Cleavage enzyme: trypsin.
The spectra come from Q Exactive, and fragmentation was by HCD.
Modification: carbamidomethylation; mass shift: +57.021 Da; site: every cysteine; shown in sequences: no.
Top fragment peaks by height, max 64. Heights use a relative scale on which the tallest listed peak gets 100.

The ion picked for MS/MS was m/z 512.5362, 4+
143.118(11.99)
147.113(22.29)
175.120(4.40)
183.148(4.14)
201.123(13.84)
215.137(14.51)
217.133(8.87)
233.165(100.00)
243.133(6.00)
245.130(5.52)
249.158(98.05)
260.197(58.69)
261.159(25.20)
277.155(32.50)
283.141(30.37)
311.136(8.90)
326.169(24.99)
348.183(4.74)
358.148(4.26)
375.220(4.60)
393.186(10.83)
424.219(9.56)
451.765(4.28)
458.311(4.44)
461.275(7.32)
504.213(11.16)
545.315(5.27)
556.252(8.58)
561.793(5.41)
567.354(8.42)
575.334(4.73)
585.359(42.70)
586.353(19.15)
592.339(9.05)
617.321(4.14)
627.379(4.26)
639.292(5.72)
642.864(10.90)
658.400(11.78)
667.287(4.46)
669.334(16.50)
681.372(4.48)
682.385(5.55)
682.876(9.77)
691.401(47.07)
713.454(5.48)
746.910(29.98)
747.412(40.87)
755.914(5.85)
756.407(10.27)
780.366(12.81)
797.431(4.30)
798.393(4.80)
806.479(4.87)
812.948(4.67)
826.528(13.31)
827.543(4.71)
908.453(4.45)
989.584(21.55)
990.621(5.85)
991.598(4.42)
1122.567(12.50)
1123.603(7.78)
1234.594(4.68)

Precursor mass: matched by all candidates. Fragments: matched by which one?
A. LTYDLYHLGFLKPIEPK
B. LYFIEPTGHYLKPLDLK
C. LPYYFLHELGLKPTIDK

B; LYFIEPTGHYLKPLDLK. Looking at matched b and y ions, we get 2 for A, 13 for B and 4 for C.

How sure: very high, 99%
Peak identities: 147.113 [y1]; 215.137 [int. IE-28]; 233.165 [int. FI-28]; 243.133 [int. IE]; 249.158 [a2]; 260.197 [y2]; 261.159 [int. FI]; 277.155 [b2]; 283.141 [int. YF-28]; 311.136 [int. YF]; 326.169 [int. PLD]; 358.148 [int. GHY]; 375.220 [y3]; 393.186 [int. PTGH]; 424.219 [b3]; 556.252 [int. PTGHY]; 567.354 [y5-18]; 585.359 [y5]; 592.339 [y10^2]; 642.864 [y11^2]; 669.334 [int. PTGHYL]; 682.385 [y12-18^2]; 682.876 [y12-17^2]; 691.401 [y12^2]; 713.454 [y6]; 746.910 [y13-18^2]; 747.412 [y13-17^2]; 755.914 [y13^2]; 826.528 [y7]; 989.584 [y8]